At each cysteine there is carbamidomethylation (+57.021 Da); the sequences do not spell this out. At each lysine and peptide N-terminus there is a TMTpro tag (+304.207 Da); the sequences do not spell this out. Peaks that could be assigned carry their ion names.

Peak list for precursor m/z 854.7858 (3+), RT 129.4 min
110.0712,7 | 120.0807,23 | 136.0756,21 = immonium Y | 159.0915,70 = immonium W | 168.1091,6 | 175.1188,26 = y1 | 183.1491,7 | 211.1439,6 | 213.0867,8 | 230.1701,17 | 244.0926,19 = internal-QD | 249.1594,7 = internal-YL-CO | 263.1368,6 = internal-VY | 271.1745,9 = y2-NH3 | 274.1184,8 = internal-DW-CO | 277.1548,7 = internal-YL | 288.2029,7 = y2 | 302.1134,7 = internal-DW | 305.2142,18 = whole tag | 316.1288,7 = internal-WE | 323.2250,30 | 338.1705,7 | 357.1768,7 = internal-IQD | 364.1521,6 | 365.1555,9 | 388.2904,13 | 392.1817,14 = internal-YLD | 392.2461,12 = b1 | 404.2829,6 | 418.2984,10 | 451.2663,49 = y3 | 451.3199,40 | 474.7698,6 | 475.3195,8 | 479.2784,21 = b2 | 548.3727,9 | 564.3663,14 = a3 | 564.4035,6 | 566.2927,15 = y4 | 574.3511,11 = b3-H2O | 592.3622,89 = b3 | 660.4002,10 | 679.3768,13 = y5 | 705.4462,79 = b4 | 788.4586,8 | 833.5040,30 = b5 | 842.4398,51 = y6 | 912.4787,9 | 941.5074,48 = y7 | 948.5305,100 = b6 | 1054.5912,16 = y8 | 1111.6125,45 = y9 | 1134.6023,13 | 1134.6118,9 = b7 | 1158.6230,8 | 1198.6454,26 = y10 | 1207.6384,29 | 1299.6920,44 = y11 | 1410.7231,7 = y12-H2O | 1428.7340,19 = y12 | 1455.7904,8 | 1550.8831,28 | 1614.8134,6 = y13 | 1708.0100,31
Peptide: SSLIQDWETSGLVYLDYIR
Est. probability: 0.99
Close rivals: -
Molecular formula: C111[13C]7H181N25[15N]2O36; Calculated mass: 2561.3338 Da; Precursor mass error: +0.7 ppm; Matched intensity: 72%; Source protein: Nuclear pore complex protein Nup98-Nup96 (Nup98, Q6PFD9); Taxon: Mus musculus; Measured neutral mass: 2561.336 Da; Order not shown by the fragments: none

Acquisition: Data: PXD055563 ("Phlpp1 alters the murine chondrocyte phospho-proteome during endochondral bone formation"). The sample originates from Mus musculus. Sample conditions: material: chondrocytes; extract: total protein (unenriched); fraction: 07. Cleaved with trypsin. The measurements were made on Orbitrap Fusion Lumos.